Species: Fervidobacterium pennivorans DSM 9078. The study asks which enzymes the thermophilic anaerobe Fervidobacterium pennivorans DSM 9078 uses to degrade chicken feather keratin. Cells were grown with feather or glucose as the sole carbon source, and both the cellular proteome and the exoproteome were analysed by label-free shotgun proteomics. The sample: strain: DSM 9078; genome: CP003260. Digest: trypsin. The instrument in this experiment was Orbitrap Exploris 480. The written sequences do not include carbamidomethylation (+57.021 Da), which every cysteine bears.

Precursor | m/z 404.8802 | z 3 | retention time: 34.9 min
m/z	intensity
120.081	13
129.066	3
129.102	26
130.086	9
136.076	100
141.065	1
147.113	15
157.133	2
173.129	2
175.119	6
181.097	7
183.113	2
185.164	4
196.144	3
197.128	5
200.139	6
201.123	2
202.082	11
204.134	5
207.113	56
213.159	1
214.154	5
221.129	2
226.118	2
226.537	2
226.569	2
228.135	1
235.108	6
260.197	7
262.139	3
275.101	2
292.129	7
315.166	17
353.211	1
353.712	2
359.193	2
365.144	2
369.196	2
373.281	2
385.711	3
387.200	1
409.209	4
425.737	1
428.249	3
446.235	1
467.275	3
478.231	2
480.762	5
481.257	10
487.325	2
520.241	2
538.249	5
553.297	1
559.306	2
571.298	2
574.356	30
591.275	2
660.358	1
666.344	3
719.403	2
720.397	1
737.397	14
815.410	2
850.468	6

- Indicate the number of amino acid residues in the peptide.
  It contains 10 residues.

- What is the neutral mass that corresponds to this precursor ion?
  1211.619 Da [(m/z − 1.00728) × 3].

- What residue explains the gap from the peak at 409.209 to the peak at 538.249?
  Delta = 129.040; match: glutamate (E) (residue mass 129.043).

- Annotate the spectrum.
  147.113 = y1 +K | 262.139 = y2 +D | 409.209 = y3 +F | 538.249 = y4 +E | 666.344 = y5 +K | 369.196 = y6^2 +A | 850.468 = y7 +I | 425.737 = y7^2 | 571.298 = y9^2 +YQ | 235.108 = b2 +AY | 129.102 = y1-18 | 130.086 = y1-17 | 520.241 = y4-18 | 480.762 = y8-18^2 | 481.257 = y8-17^2 | 207.113 = a2 | 200.139 = internal AK | 292.129 = internal YQ | 120.081 = imm. F | 136.076 = imm. Y

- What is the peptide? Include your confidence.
  1. AYQIAKEFDK | confident, 99%

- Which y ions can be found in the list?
  y1, y2, y3, y4, y5, y6, y7 and y9.

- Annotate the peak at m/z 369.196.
  m/z 369.196, ion y6^2, the last 6 residues (AKEFDK), charge 2+.